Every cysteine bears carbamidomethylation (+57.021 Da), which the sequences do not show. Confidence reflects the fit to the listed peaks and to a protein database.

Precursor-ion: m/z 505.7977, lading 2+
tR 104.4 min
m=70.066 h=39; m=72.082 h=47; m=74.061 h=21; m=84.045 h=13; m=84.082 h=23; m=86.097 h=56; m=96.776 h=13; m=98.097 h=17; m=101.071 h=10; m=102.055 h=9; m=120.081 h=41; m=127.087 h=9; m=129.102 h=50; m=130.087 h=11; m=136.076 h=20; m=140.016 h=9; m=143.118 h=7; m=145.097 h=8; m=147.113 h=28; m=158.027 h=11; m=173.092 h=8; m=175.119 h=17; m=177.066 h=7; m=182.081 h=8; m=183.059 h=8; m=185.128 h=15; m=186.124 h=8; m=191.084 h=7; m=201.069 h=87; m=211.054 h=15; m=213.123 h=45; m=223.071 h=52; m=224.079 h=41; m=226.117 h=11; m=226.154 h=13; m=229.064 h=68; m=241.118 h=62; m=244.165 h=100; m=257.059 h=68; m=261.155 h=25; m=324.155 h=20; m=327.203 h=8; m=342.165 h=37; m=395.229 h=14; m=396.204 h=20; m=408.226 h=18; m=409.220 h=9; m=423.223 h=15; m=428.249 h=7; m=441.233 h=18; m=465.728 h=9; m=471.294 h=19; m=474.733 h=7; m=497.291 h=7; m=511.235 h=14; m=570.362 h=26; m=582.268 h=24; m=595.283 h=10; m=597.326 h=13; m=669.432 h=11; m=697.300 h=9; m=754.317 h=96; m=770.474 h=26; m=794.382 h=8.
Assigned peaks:
m/z 244.17: y2
m/z 241.12: b2
m/z 129.10: y1-H2O
m/z 72.08: immonium V
m/z 213.12: a2
m/z 70.07: immonium P
m/z 342.17: b3
m/z 147.11: y1
m/z 570.36: y6
m/z 770.47: y8
m/z 84.08: immonium K-NH3
m/z 74.06: immonium T
m/z 324.16: b3-H2O
m/z 471.29: y5
m/z 441.23: b4
m/z 98.10: a1
m/z 423.22: b4-H2O
m/z 226.15: y2-H2O
m/z 597.33: b6
m/z 669.43: y7
m/z 130.09: y1-NH3
m/z 327.20: VVGA internal
Best hit: (+26)-VDTVVGAVPK
Certainty: probable, 90%
Monoisotopic mass: 1009.5808 Da
Residues the ladder does not order: V1-D2, A7-V8

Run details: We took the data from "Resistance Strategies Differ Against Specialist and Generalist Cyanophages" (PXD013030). Conditions of this sample: organism: Synechococcus; treatment: cyanophage infection. Protease: trypsin. Acquisition details: instrument Q Exactive, fragmentation HCD.